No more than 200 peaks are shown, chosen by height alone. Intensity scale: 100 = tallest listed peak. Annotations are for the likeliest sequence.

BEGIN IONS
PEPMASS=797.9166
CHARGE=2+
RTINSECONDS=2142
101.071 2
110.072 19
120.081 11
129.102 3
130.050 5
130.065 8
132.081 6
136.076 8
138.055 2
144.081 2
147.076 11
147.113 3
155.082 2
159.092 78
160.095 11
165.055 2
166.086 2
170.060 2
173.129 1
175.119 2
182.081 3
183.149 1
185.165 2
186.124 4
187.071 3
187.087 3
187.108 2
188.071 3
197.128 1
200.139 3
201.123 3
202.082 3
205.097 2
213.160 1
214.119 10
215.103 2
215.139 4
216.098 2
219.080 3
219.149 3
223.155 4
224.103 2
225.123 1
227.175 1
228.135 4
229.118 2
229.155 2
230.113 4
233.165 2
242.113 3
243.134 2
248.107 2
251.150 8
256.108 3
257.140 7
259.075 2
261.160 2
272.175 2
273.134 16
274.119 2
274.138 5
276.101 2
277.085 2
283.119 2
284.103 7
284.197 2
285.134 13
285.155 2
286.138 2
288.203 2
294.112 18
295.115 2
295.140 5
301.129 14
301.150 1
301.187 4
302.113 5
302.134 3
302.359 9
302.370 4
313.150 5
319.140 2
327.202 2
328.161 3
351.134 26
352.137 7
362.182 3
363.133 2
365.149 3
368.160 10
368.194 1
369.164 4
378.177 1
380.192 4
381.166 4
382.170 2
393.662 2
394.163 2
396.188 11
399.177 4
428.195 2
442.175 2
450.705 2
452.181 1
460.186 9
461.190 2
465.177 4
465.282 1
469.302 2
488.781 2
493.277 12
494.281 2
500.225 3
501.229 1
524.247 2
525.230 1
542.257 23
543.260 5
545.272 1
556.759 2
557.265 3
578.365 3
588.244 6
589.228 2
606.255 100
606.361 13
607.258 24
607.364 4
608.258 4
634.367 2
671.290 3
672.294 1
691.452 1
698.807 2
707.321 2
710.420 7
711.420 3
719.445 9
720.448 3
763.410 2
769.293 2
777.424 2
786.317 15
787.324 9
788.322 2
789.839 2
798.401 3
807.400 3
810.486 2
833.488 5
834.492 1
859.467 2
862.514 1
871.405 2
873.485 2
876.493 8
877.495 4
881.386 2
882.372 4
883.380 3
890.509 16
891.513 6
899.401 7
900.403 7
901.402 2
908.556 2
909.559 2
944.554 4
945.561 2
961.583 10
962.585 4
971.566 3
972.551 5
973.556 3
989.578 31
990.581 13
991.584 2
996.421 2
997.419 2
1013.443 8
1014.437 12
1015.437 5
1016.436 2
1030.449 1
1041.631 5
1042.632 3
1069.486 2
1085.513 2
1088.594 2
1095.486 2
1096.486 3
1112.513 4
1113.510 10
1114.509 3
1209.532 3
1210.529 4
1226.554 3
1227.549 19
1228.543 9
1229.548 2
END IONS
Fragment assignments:
* 147.08 = y(1) +Q
* 294.11 = y(2) +M[+15.9949]
* 365.15 = y(3) +A
* 452.18 = y(4) +S
* 606.26 = y(6) +PG
* 251.15 = b(2) +HI
* 380.19 = b(3) +E
* 493.28 = b(4) +L
* 606.36 = b(5) +L
* 719.45 = b(6) +L
* 833.49 = b(7) +N
* 890.51 = b(8) +G
* 989.58 = b(9) +V
* 130.05 = y(1)-NH3
* 230.11 = y(2)-CH4SO
* 276.10 = y(2)-H2O
* 277.09 = y(2)-NH3
* 301.15 = y(3)-CH4SO
* 542.26 = y(6)-CH4SO
* 588.24 = y(6)-H2O
* 589.23 = y(6)-NH3
* 362.18 = b(3)-H2O
* 873.49 = b(8)-NH3
* 971.57 = b(9)-H2O
* 972.55 = b(9)-NH3
* 223.16 = a(2)
* 465.28 = a(4)
* 578.37 = a(5)
* 691.45 = a(6)
* 862.51 = a(8)
* 961.58 = a(9)
* 216.10 = internal-GSA
* 224.10 = internal-PGS-H2O
* 242.11 = internal-PGS
* 285.16 = internal-LNG
* 313.15 = internal-PGSA
* 363.13 = internal-GSAM[+15.9949]
* 368.19 = internal-NGVP
* 460.19 = internal-PGSAM[+15.9949]
* 469.30 = internal-IELL
* 101.07 = immonium Q
* 110.07 = immonium H
* 295.12 = y(2) isotope
* 461.19 = internal-PGSAM[+15.9949] isotope
* 494.28 = b(4) isotope
* 543.26 = y(6)-CH4SO isotope
* 607.26 = y(6) isotope
* 607.36 = b(5) isotope
* 608.26 = y(6) 2nd isotope
* 720.45 = b(6) isotope
* 834.49 = b(7) isotope
* 891.51 = b(8) isotope
* 962.59 = a(9) isotope
* 973.56 = b(9)-NH3 isotope
* 990.58 = b(9) isotope
* 991.58 = b(9) 2nd isotope
ID: HIELLLNGVPGSAM[+15.9949]Q 99%
PTMs: oxidation on M14
Chemical formula: C69H115N19O22S
Calculated mass: 1593.8185 Da
Precursor mass error: +0.1 ppm
Backbone bonds with an ion: 12 of 14
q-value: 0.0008
Observed mass: 1593.819 Da
Order not fixed by the main ion series: H1-I2, P10-G11

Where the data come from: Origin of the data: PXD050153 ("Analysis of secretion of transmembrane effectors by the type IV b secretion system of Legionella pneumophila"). Source species: Legionella pneumophila. Protease for the digest: trypsin. The instrument in this experiment was Q Exactive; ions were fragmented by HCD.